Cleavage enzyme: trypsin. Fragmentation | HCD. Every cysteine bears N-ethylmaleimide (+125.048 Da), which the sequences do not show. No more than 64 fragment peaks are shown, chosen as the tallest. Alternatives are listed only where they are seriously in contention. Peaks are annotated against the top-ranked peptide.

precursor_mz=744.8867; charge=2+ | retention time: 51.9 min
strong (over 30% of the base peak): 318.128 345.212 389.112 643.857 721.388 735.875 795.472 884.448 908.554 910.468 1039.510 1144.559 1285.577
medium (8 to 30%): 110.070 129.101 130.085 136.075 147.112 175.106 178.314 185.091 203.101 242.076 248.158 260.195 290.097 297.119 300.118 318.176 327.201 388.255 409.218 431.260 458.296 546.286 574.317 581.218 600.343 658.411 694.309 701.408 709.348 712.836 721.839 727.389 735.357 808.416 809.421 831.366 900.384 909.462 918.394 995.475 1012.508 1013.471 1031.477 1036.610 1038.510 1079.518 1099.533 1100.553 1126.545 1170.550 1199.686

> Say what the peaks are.
147.11	y1
248.16	y2
345.21	y3
458.30	y4
658.41	y6
795.47	y7
908.55	y8
1036.61	y9
1199.69	y10
600.34	y10(2+)
643.86	y11(2+)
290.10	b3
581.22	b5
694.31	b6
831.37	b7
918.39	b8
1031.48	b9
1144.56	b10
129.10	y1-18
130.09	y1-17
327.20	y3-18
900.38	b8-18
1013.47	b9-18
1126.55	b10-18
735.88	prec-18(2+)
110.07	H immonium
136.08	Y immonium

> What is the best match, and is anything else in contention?
SDSYQLHSILPTK, 99%
Likely interfering peptide: TTDMETVYDLGNK/2 at m/z 743.84, with b2 203.10, b3 318.13, y3 318.18, y4 431.26, y5 546.29, y6 709.35, y7 808.42, y8 909.46, y9 1038.51